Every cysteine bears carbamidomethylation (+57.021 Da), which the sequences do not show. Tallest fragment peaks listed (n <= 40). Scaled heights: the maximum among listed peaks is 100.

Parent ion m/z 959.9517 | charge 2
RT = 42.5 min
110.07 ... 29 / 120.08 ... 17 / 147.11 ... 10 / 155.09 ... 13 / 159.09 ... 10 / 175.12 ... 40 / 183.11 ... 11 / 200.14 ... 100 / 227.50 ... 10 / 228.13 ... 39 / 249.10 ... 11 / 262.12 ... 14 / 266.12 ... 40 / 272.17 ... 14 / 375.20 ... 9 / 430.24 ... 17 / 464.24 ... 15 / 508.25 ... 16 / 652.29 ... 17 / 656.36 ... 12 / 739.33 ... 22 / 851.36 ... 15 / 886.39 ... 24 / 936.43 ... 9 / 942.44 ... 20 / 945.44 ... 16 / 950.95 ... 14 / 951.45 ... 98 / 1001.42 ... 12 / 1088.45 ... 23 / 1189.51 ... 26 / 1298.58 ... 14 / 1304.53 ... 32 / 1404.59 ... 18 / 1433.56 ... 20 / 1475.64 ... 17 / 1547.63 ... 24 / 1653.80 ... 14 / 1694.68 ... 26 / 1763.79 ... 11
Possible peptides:
- HQLEIFDALGSQACSN[Deamidated]K (0.40)
- HQLEIFDALGSQ[Deamidated]ACSNK (0.10)
These differ only in where the modification sits.
Measured neutral mass: 1917.889 Da
Fragment assignments, assuming the first:
110.07: imm. H
120.08: imm. F
147.11: y1
249.10: b2-NH3
266.12: b2
508.25: b4
950.95: precursor-H2O(2+)
951.45: precursor-NH3(2+)
1298.58: y12
1653.80: y15

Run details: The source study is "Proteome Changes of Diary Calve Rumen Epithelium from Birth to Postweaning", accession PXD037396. Species: Bos taurus. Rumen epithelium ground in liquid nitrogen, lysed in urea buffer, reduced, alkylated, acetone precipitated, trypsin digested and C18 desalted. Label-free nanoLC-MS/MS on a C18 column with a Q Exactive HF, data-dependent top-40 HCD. The sample: strain: Holstein; material: rumen epithelium. Peptides were generated by digestion with trypsin. Acquisition: HCD on Q Exactive HF.